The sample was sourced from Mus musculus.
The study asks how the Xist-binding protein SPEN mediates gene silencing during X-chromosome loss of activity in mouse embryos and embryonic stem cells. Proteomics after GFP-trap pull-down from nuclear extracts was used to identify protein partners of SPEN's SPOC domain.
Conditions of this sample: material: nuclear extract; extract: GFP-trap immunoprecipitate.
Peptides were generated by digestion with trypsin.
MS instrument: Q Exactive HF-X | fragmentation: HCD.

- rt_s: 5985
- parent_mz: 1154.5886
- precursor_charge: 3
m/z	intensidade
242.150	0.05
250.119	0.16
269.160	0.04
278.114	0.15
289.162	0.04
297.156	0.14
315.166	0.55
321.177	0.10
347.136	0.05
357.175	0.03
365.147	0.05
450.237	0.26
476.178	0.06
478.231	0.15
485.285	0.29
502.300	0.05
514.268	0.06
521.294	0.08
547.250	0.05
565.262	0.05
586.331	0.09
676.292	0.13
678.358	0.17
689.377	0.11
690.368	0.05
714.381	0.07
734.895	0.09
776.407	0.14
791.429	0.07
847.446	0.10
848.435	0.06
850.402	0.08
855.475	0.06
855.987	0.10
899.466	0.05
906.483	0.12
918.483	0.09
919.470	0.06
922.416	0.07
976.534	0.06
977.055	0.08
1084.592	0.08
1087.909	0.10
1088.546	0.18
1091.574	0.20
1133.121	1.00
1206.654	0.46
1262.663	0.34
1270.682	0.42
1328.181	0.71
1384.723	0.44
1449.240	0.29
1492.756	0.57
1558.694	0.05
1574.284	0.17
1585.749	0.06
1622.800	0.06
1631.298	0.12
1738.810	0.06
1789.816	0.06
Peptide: SINYSELDQFPSELEKLISQIQPEVNRER
Estimated confidence: high, 99%
Monoisotopic mass: 3460.7474 Da
Error: -1.0 ppm
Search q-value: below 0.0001
From protein: Lymphocyte-specific helicase (Hells, Q60848)
Residues: 498-526
Protein's organism: Mus musculus
Precursor neutral mass: 3460.744 Da
Order taken from the database: S1-I2, S12-E13, L14-E15, S19-I21, P23-R29
Fragment ions: 242.150 (int QI) | 250.119 (int NY-CO) | 278.114 (int NY) | 297.156 (b(3)-H2O) | 315.166 (b(3)) | 347.136 (int NYS-H2O) | 357.175 (int LDQ) | 365.147 (int NYS) | 450.237 (y(7)++) | 478.231 (b(4)) | 514.268 (y(8)++) | 547.250 (b(5)-H2O) | 565.262 (b(5)) | 676.292 (b(6)-H2O) | 678.358 (y(11)++) | 734.895 (y(12)++) | 791.429 (y(13)++) | 855.475 (y(14)++) | 899.466 (y(7)) | 922.416 (b(8)) | 976.534 (y(16)++) | 1084.592 (y(18)++) | 1088.546 (b(19)-H2O++) | 1133.121 (y(19)++) | 1206.654 (y(20)++) | 1270.682 (y(21)++) | 1328.181 (y(22)++) | 1384.723 (y(23)++) | 1449.240 (y(24)++) | 1492.756 (y(25)++) | 1574.284 (y(26)++) | 1622.800 (y(27)-NH3++) | 1631.298 (y(27)++)